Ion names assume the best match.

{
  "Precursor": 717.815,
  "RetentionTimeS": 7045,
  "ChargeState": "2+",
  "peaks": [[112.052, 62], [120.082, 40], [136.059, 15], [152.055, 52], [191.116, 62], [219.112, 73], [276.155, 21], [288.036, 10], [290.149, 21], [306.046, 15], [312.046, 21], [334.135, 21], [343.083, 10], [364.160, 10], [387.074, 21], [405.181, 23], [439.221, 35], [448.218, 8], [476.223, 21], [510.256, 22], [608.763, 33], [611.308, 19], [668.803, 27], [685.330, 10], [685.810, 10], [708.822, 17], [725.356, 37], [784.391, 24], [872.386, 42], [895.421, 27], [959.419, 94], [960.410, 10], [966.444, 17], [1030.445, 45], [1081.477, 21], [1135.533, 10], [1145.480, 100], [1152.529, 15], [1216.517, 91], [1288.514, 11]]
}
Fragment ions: y2 276.155 | y3 439.221 | y4 510.256 | y5 611.308 | y6 725.356 | y7 872.386 | y8 959.419 | y9 1030.445 | y10 1145.480 | y11 1216.517 | y11++ 608.763 | b2 219.112 | b3 290.149 | b4 405.181 | b5 476.223 | b12 1288.514 | y8-CH4SO 895.421 | y10-CH4SO 1081.477 | a2 191.116 | a5 448.218 | precursor-H2O++ 708.822 | F immonium 120.082
ID: AFADASM(ox)NTAYEK (secure)
Formula: C61H91N15O23S; Intensity explained: 70%; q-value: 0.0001; Protein: Cytosolic isocitrate dehydrogenase [NADP] (CICDH, Q9SRZ6); Protein positions: 191-203; Neutral mass: 1433.615 Da; Order not fixed by the main ion series: A1-F2

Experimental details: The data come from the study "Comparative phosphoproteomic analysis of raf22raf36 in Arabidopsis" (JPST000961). This sample is of Arabidopsis thaliana origin. The peptides come from proteins digested with trypsin. The measurements were made on TripleTOF 5600.